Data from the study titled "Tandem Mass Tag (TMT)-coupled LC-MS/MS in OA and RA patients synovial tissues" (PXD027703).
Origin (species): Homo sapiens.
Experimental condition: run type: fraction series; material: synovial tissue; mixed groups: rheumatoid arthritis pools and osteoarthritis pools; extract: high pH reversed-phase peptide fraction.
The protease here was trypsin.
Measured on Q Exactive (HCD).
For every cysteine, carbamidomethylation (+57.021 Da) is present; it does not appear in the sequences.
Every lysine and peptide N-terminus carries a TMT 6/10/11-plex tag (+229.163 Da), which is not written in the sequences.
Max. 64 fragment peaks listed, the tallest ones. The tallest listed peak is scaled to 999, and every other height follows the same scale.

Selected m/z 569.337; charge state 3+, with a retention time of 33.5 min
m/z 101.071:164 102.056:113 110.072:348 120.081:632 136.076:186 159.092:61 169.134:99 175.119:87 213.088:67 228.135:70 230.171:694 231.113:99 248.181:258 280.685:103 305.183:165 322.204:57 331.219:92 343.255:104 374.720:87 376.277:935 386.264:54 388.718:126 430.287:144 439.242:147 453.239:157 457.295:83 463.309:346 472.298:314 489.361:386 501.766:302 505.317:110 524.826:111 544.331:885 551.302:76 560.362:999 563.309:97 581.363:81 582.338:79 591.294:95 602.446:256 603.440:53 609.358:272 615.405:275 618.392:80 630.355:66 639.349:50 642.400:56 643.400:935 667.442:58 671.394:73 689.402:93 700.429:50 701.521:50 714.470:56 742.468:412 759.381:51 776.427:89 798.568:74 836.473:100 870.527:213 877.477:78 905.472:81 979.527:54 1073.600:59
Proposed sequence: TVNVVQFEPSK, very high, 99%
Modifications: only the fixed ones | Formula: C72[13C]8H130N16[15N]2O22 | Theoretical neutral mass: 1704.9816 Da | Intensity explained: 58% | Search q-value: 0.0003 | Organism: Homo sapiens | Precursor neutral mass: 1704.989 Da | Order not shown by the fragments: none
Matched peaks: 376.28 [y1] | 463.31 [y2] | 560.36 [y3] | 280.69 [y3++] | 689.40 [y4] | 836.47 [y5] | 331.22 [b1] | 430.29 [b2] | 544.33 [b3] | 643.40 [b4] | 742.47 [b5] | 870.53 [b6] | 671.39 [y4-H2O] | 615.41 [a4] | 714.47 [a5] | 228.14 [int. VQ] | 101.07 [imm Q] | 102.06 [imm E] | 120.08 [imm F] | 230.17 [cleaved tag]